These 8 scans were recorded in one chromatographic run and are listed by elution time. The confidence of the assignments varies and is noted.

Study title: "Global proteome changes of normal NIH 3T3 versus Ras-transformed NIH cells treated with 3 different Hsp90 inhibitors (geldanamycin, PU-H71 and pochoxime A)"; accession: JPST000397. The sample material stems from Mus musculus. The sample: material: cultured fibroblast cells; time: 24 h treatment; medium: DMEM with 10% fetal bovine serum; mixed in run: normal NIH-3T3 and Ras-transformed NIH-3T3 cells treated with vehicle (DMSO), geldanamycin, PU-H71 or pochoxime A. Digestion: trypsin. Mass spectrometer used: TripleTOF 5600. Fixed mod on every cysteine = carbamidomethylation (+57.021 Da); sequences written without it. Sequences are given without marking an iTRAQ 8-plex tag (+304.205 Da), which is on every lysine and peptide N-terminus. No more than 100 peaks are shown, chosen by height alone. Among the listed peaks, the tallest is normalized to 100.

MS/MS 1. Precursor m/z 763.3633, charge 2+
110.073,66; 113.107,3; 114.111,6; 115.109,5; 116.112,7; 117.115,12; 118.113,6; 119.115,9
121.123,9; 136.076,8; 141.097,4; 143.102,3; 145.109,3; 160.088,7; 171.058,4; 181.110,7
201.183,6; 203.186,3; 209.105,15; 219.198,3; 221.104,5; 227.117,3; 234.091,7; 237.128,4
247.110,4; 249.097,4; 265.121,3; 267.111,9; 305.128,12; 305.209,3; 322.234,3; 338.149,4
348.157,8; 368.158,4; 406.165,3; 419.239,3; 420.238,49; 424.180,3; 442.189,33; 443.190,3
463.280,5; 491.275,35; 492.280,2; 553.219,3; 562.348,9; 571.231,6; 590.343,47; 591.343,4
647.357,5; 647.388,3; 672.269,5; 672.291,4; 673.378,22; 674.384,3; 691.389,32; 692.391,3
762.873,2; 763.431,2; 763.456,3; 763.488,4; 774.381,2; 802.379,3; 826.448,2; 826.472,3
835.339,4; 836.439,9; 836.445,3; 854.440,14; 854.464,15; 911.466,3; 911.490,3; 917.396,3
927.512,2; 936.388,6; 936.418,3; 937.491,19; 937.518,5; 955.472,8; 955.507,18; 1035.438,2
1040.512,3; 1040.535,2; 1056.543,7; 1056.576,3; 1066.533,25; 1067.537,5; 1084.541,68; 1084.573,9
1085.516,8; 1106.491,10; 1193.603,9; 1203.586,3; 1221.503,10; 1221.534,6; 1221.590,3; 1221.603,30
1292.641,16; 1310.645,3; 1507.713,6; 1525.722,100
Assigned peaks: -
Rank 1: not identified

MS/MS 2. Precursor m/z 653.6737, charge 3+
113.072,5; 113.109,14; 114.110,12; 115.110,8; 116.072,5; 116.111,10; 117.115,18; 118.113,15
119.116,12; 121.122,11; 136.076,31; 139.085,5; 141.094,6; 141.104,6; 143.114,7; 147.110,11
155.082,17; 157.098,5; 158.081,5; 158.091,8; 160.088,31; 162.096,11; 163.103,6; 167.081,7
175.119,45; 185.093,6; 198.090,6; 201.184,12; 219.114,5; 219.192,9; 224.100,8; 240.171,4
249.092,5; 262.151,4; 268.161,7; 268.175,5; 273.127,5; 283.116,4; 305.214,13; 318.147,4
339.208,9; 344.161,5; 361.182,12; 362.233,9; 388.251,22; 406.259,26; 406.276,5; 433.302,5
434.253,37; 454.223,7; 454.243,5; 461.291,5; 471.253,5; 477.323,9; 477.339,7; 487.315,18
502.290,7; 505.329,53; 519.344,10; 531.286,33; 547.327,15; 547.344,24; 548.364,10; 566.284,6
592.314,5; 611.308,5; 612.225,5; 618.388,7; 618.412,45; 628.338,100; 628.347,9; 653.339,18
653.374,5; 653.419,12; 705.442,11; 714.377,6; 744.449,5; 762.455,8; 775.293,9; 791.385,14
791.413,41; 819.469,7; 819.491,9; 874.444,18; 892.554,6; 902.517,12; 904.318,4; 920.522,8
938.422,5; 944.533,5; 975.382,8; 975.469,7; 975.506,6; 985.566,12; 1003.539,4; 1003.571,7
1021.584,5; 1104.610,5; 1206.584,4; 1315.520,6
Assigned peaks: -
Rank 1: no confident match

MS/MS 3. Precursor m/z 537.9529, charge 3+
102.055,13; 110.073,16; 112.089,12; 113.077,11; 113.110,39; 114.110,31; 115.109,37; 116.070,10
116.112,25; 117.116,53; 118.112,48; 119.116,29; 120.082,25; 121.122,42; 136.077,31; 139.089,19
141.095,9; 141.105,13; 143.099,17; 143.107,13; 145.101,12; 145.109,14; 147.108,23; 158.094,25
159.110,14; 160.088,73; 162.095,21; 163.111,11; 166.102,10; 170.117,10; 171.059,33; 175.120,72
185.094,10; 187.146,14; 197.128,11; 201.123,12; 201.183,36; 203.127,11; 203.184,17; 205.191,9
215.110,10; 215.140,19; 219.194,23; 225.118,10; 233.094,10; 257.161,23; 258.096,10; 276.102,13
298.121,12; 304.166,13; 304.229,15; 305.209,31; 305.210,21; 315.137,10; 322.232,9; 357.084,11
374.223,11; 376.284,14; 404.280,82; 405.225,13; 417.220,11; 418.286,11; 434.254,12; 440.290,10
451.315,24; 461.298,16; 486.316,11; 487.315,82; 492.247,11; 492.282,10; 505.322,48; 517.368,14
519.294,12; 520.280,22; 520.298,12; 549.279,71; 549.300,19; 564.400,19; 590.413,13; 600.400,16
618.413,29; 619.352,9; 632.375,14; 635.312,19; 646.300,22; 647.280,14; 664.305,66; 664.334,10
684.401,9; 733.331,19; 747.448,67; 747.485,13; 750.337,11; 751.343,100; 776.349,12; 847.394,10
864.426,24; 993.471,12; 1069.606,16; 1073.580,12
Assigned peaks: -
Rank 1: no reliable match

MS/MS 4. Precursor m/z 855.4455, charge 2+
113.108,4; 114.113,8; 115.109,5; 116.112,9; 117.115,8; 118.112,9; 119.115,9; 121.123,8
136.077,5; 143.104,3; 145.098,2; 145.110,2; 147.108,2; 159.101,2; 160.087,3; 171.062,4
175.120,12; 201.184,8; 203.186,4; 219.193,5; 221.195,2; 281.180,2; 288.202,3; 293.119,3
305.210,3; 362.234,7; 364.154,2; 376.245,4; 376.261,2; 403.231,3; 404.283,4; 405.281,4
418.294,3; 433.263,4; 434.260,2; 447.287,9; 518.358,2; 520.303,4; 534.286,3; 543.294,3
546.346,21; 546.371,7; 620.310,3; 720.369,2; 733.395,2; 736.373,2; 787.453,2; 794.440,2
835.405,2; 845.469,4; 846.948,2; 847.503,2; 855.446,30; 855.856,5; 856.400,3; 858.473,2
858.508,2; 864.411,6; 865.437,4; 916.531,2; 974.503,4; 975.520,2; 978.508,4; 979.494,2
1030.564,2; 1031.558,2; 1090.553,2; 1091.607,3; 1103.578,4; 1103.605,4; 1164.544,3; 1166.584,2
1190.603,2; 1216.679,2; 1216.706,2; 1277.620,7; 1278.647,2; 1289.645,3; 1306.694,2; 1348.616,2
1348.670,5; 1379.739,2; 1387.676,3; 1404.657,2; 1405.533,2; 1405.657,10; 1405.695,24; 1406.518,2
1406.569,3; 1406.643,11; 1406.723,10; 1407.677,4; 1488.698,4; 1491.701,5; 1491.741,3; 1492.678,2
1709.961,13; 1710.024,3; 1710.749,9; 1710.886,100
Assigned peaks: -
Rank 1: no reliable match

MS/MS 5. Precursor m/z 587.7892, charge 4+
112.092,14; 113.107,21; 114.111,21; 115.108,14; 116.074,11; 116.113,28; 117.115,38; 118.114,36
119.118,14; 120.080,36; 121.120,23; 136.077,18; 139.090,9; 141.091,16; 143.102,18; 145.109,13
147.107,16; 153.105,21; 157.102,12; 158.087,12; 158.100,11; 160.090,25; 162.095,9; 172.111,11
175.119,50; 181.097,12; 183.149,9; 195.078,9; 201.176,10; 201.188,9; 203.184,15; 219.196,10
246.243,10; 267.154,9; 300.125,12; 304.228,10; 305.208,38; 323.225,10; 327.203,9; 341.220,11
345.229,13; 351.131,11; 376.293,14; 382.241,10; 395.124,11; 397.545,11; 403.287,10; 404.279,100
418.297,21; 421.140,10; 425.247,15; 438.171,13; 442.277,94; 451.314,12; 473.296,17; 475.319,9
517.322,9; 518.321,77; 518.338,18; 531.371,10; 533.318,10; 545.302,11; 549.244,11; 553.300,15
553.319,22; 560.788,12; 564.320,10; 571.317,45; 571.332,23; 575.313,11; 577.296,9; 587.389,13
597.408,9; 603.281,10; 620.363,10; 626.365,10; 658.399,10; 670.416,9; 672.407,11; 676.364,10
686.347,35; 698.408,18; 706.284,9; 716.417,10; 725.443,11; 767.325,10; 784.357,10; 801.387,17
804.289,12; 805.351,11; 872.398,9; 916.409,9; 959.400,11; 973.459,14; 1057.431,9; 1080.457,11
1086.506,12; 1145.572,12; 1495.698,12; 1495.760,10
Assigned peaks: -
Rank 1: unidentified

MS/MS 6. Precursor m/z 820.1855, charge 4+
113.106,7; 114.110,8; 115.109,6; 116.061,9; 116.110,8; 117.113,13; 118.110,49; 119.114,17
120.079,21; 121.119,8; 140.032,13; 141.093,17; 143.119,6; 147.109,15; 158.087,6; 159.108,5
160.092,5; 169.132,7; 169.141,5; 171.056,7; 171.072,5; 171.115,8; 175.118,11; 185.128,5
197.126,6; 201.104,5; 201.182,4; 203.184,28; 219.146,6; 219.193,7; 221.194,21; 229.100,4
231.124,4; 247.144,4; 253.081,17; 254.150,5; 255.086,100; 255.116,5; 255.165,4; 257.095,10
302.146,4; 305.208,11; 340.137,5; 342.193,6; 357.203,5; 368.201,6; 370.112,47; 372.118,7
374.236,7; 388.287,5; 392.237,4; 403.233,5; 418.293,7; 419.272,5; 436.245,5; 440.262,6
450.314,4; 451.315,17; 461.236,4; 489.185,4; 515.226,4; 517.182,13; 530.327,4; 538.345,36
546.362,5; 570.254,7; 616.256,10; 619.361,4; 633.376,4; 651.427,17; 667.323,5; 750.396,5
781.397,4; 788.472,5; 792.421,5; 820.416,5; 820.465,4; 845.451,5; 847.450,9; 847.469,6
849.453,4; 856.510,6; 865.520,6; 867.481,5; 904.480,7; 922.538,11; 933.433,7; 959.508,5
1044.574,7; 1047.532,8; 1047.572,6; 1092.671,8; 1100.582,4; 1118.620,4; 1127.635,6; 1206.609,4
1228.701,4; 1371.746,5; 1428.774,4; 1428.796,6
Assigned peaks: -
Rank 1: no peptide assigned

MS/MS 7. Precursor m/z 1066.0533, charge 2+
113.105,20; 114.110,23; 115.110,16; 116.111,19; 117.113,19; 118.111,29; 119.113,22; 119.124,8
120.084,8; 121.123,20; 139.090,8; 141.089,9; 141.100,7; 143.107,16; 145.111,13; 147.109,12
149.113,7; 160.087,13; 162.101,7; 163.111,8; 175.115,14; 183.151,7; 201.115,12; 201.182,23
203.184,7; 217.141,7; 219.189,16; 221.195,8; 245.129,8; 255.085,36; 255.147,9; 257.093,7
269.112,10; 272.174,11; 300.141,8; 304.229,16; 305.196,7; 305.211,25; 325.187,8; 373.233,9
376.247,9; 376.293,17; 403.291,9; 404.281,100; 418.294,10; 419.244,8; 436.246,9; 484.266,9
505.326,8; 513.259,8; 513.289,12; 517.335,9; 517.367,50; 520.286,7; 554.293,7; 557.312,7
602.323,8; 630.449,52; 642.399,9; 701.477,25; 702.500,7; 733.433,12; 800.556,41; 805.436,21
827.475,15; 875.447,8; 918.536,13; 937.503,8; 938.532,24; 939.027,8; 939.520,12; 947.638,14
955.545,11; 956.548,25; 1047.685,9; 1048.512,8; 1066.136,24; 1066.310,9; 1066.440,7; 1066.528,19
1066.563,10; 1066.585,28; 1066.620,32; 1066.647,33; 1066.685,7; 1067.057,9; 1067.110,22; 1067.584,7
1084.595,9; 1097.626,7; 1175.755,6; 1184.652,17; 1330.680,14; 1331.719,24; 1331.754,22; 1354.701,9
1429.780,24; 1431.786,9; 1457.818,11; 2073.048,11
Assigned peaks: -
Rank 1: unidentified

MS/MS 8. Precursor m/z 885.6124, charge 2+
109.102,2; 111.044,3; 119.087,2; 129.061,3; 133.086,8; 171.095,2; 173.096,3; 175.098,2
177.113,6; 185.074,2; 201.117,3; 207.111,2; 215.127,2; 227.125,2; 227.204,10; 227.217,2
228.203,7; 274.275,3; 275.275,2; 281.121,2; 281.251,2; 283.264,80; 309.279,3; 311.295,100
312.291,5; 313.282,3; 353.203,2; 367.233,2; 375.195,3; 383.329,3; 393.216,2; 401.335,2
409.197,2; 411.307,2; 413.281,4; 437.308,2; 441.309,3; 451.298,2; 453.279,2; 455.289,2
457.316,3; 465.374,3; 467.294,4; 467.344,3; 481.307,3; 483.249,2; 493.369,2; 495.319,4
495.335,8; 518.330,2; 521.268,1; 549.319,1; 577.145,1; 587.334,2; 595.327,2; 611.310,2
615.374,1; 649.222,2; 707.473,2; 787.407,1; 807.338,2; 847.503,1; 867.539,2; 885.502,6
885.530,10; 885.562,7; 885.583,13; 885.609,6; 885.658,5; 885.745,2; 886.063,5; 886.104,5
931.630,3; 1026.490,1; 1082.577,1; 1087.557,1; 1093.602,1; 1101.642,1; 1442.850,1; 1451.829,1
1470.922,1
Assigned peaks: -
Rank 1: not identified